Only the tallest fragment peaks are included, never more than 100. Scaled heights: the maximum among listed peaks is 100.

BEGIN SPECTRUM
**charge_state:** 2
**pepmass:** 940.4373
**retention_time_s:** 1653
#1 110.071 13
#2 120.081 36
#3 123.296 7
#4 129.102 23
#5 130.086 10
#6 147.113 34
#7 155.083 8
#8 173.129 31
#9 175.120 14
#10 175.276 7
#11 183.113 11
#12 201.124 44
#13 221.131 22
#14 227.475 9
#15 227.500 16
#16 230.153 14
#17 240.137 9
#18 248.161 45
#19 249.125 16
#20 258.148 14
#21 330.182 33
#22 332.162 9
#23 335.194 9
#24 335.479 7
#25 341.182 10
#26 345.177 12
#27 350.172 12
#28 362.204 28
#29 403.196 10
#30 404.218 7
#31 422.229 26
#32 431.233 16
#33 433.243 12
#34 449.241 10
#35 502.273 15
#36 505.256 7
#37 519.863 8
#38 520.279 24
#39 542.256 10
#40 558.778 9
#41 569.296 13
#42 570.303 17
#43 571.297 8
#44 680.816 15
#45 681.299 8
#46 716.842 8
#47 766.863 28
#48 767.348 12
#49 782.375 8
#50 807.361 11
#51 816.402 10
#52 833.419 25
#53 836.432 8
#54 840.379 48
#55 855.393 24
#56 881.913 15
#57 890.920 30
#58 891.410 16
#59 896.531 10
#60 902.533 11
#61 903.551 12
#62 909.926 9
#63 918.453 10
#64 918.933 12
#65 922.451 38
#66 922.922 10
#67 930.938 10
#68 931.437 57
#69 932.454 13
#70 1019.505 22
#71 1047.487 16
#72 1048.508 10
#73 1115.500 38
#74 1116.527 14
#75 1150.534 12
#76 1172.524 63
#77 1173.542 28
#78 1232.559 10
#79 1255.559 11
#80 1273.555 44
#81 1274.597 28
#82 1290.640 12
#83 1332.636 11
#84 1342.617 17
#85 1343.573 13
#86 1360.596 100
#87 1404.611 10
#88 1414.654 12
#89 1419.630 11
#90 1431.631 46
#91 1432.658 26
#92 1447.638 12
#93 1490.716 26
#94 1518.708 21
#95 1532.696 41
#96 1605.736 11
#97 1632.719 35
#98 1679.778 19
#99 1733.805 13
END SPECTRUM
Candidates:
  VTFTASTGPYPSESANTK, carrying a sodium ion in place of a proton (+21.982 Da) at an undetermined site: 90%
Measured neutral mass: 1878.860 Da
Annotation:
- 147.113: y1
- 248.161: y2
- 362.204: y3
- 433.243: y4
- 855.393: y8
- 1115.500: y10
- 1172.524: y11
- 1273.555: y12
- 680.816: y13^2
- 1431.631: y14
- 1532.696: y15
- 1679.778: y16
- 840.379: y16^2
- 890.920: y17^2
- 201.124: b2
- 449.241: b4
- 520.279: b5
- 1360.596: b13
- 1447.638: b14
- 1632.719: b16
- 129.102: y1-H2O
- 130.086: y1-NH3
- 230.153: y2-H2O
- 345.177: y3-NH3
- 1255.559: y12-H2O
- 1343.573: y13-NH3
- 881.913: y17-H2O^2
- 183.113: b2-H2O
- 330.182: b3-H2O
- 431.233: b4-H2O
- 502.273: b5-H2O
- 1342.617: b13-H2O
- 173.129: a2
- 931.437: parent-H2O^2
- 155.083: int(GP)
- 249.125: int(TF)
- 332.162: int(TFT-H2O)
- 350.172: int(TFT)
- 120.081: immonium F

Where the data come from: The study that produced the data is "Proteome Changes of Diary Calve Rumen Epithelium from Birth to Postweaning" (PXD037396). The sample originates from Bos taurus. Conditions of this sample: strain: Holstein; material: rumen epithelium. The protein sample was treated with trypsin for digestion. Acquired on Q Exactive HF with HCD.